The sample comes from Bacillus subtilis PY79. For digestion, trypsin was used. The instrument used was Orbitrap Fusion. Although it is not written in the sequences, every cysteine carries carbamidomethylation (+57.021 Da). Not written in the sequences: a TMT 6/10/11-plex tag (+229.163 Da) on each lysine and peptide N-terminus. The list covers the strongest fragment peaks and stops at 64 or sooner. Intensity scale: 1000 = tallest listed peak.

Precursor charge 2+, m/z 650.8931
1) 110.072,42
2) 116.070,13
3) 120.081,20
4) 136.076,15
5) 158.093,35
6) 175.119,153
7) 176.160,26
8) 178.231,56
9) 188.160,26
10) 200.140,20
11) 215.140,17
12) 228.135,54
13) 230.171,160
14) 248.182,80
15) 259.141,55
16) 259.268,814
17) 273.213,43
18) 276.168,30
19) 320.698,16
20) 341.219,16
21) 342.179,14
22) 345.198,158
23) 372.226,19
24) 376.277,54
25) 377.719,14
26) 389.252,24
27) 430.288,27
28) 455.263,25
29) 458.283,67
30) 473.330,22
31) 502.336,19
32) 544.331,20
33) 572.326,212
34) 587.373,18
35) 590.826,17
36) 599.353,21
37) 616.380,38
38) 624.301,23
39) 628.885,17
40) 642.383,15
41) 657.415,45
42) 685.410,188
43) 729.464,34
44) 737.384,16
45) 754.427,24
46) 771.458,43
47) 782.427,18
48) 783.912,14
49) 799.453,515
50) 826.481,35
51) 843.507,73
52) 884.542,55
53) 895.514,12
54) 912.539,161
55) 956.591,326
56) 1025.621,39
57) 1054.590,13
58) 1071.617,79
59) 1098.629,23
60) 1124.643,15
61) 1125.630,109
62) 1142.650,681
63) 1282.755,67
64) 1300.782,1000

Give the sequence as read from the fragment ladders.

A neutral mass of 1299.772 Da follows from the precursor at m/z 650.8931 with charge 2+.

Starting from water plus a proton (19.018), the y series reads from the C-terminus:
y1 175.119: +156.101 = R
y2 276.168: +101.049 = T
y3 389.252: +113.084 = L/I
y4 502.336: +113.084 = L/I
y5 616.380: +114.044 = N
y6 729.464: +113.084 = L/I
y7 843.507: +114.043 = N
y8 956.591: +113.084 = L/I
Subtracting the last y ion from MH+: 344.19 = D with the terminal +229.16

Stepping through the b ions from the N-terminus, beginning from a proton (1.007):
b1 345.198: +344.191 = D with the terminal +229.16
b2 458.283: +113.085 = L/I
b3 572.326: +114.043 = N
b4 685.410: +113.084 = L/I
b5 799.453: +114.043 = N
b6 912.539: +113.086 = L/I
b7 1025.621: +113.082 = L/I
From the final b ion to the full peptide (MH+, water subtracted): 257.15 = a mass that would fit R + T

Peptide: DLNLNIITR | calculated mass: 1299.771 Da. The steps do not tell L from I, so the letters chosen there are not shown by the ladders.

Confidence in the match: 99%
Labelled peaks:
175.12 → y1 +R
276.17 → y2 +T
389.25 → y3 +I
502.34 → y4 +I
616.38 → y5 +N
729.46 → y6 +L
843.51 → y7 +N
956.59 → y8 +L
345.20 → b1 +D
458.28 → b2 +L
572.33 → b3 +N
685.41 → b4 +L
799.45 → b5 +N
912.54 → b6 +I
1025.62 → b7 +I
158.09 → y1-17
259.14 → y2-17
372.23 → y3-17
599.35 → y5-17
826.48 → y7-17
782.43 → b5-17
895.51 → b6-17
430.29 → a2
544.33 → a3
657.42 → a4
771.46 → a5
884.54 → a6
642.38 → p-17^2
1300.78 → p
341.22 → internal LNL
342.18 → internal NLN
455.26 → internal LNLN
230.17 → whole tag